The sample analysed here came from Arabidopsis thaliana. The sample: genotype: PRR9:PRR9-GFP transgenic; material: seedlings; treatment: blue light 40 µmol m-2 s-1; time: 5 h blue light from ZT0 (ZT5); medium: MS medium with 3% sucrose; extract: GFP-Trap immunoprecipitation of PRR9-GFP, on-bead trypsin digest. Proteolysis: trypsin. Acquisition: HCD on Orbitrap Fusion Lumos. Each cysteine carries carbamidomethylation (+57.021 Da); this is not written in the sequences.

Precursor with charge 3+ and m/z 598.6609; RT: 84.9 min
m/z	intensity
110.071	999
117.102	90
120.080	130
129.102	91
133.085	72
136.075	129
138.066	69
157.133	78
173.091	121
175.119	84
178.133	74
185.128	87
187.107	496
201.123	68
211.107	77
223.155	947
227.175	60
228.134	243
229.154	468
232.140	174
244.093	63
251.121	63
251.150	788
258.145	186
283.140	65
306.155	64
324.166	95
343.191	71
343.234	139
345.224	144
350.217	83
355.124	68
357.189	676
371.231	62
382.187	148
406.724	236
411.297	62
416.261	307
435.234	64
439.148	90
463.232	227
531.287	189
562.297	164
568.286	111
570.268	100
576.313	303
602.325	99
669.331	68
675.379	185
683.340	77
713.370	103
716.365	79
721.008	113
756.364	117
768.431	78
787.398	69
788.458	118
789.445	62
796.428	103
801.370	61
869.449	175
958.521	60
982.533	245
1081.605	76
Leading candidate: HIPDLHVLISTPFHPA (confidence 99%)
Modified residues: none
Bonds covered: 11 of 15
Cleavage: one end was not made by the enzyme
Explained peaks: 110.07 immonium H, 120.08 immonium F, 187.11 y2, 201.12 internal IS, 223.16 a2, 227.18 internal LI, 251.15 b2, 306.16 y3-H2O, 324.17 y3, 350.22 internal LHV, 357.19 b6++, 382.19 internal PFH, 406.72 b7++, 435.23 y8++, 463.23 b4, 562.30 internal PDLHV, 568.29 y5, 576.31 b5, 669.33 y6, 675.38 internal PDLHVL, 713.37 b6, 756.36 y7, 869.45 y8, 982.53 y9, 1081.61 y10